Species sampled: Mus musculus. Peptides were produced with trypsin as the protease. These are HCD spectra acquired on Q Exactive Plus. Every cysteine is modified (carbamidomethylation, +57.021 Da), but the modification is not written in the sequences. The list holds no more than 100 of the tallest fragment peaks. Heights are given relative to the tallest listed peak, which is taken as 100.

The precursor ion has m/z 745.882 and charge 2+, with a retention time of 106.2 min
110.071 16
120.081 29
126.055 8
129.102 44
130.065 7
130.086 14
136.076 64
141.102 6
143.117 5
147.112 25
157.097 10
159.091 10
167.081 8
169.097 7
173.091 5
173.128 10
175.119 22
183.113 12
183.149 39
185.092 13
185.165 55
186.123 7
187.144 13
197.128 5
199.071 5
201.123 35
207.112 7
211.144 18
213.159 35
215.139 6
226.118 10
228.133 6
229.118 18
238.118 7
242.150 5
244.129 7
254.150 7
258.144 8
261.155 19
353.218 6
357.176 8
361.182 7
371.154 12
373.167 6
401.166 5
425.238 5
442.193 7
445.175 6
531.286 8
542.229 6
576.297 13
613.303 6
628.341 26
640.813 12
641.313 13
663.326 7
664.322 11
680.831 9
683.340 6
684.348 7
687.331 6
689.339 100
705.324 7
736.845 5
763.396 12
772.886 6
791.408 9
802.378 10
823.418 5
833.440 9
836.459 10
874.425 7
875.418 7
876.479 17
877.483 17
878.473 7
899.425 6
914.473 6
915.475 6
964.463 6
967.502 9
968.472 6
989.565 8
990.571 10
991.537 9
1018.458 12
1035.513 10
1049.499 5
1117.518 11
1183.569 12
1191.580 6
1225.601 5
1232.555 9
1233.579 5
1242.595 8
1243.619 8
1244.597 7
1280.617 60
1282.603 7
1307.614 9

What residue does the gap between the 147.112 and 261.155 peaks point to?
Subtraction gives 114.043, which matches the residue mass of asparagine (N) (114.043).

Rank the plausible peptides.
IPPSEMFLSEVNK
Estimated probability: 99%
Alternative assignments: none in contention

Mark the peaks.
120.08: immonium F; 129.10: y1-H2O+; 130.09: y1-NH3+; 147.11: y1+; 183.15: a2+; 211.14: b2+; 244.13: y2-NH3+; 261.16: y2+; 445.18: int(PSEM); 542.23: int(PPSEM); 576.30: y5+; 640.81: y11++; 641.31: y11++ iso1; 680.83: y12-NH3++; 689.34: y12++; 705.32: int(PSEMFL); 802.38: b7+; 836.46: y7+; 1183.57: y10+; 1280.62: y11+